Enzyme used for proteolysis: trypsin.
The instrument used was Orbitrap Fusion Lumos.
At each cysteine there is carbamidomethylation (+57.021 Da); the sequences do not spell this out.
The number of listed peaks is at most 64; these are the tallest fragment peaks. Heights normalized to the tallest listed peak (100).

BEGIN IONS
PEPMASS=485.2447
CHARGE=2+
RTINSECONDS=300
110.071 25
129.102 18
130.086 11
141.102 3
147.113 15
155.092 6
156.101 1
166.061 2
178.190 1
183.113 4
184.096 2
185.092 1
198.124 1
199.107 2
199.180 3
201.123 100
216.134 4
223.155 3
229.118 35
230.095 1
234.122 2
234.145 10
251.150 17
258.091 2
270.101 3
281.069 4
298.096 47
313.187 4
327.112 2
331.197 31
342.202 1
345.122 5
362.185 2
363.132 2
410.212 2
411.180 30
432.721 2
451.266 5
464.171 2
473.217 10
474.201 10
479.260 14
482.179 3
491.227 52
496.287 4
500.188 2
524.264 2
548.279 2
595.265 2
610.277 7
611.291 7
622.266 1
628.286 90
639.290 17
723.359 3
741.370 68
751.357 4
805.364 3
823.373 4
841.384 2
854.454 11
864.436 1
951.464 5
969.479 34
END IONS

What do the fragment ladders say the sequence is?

With m/z 485.2447 and charge 2+, the precursor has a neutral mass of 968.475 Da.

y ladder, read from the C-terminal end, beginning with water plus a proton (19.018):
y1 147.113: +128.095 = K
y2 234.145: +87.032 = S
y3 331.197: +97.052 = P
y4 491.227: +160.030 = C(+57.02)
y5 628.286: +137.059 = H
y6 741.370: +113.084 = L/I
y7 854.454: +113.084 = L/I
Delta mass, final y ion to intact peptide (MH+): 115.03 = D

The b ladder begins at 1.007 (a proton) and is read from the N-terminus:
b2 229.118: +228.111 = a gap, perhaps D + L/I, or E + V, or M + P
b3 342.202: +113.084 = L/I
b4 479.260: +137.058 = H
b5 639.290: +160.030 = C(+57.02)
b7 823.373: +184.083 = a gap, perhaps P + S
From the last b ion to the whole peptide (MH+, less water): 128.10 = K

The matched peptide reads DLLHCPSK and has a calculated mass of 968.475 Da. Caveat: nothing in these steps tells L from I.

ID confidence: 99%
Fragment annotation:
ion	m/z
y1	147.113
y2	234.145
y3	331.197
y4	491.227
y5	628.286
y6	741.370
y7	854.454
b2	229.118
b3	342.202
b4	479.260
b5	639.290
b7	823.373
y1-H2O	129.102
y1-NH3	130.086
y2-H2O	216.134
y3-H2O	313.187
y4-H2O	473.217
y4-NH3	474.201
y5-H2O	610.277
y6-H2O	723.359
y6-H2O^2+	362.185
b7-H2O	805.364
a2	201.123
a4	451.266
a5	611.291
prec	969.479
internal PS	185.092
internal LH-CO	223.155
internal CP-CO	230.095
internal LH	251.150
internal CP	258.091
internal HC-CO	270.101
internal HC	298.096
internal CPS-H2O	327.112
internal CPS	345.122
internal LHC	411.180
internal HCPS	482.179
internal LLHC	524.264
immonium H	110.071